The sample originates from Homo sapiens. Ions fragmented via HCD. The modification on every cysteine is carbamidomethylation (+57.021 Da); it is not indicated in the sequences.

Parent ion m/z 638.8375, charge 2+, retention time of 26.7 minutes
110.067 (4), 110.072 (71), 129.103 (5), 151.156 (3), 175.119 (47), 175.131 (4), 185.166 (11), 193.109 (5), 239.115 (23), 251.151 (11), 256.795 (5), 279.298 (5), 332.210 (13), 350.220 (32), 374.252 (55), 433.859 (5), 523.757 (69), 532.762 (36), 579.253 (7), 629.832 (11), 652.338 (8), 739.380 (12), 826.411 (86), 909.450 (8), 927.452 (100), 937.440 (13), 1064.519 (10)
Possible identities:
1. VLHTSSYDAKR [very high]
Theoretical neutral mass: 1275.6571 Da; Precursor mass error: +2.6 ppm; Explained intensity: 91%; Bonds covered: 7 of 10; Source protein: Protein-arginine deiminase type-3 (PADI3, Q9ULW8); Location: 200-210; Organism: Homo sapiens; Measured neutral mass: 1275.660 Da; Order not fixed by the main ion series: V1-L2, Y7-D8, A9-K10
Ion assignments:
110.072,Imm-H
175.119,y1
185.166,a2
239.115,int HT
251.151,int LH
332.210,b3-H2O
350.220,b3
374.252,y3
523.757,y9-H2O++
532.762,y9++
629.832,parent-H2O++
652.338,y5
739.380,y6
826.411,y7
909.450,y8-H2O
927.452,y8
1064.519,y9